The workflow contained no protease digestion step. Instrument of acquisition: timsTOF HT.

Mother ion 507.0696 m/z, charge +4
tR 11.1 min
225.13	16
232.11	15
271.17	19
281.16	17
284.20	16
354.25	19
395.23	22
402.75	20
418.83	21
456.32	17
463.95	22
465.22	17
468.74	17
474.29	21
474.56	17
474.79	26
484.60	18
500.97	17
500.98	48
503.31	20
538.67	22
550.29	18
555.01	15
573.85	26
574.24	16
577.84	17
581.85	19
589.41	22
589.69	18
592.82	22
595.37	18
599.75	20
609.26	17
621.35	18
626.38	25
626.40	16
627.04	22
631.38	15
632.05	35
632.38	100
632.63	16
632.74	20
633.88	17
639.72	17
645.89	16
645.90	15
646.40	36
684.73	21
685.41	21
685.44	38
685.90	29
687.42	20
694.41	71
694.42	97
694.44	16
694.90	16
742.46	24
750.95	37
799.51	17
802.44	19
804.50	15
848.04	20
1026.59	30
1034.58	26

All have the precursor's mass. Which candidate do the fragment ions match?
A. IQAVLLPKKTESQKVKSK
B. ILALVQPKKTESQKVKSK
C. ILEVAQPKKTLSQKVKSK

IQAVLLPKKTESQKVKSK, labeled A. Tally of matched b and y ions: 12 for A, 8 for B and 4 for C.

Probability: 99%
Fragment annotation: 225.13 = b2-NH3, 284.20 = internal AVL, 354.25 = internal PKK, 395.23 = b4-NH3, 402.75 = y7++, 500.97 = y13+++, 538.67 = y14+++, 581.85 = y10++, 589.41 = y5, 595.37 = y16+++, 627.04 = b17+++, 645.89 = y11++, 685.41 = y12-H2O++, 685.90 = y12-NH3++, 694.41 = y12++, 742.46 = y13-NH3++, 750.95 = y13++, 804.50 = y7, 848.04 = y15-H2O++, 1034.58 = y9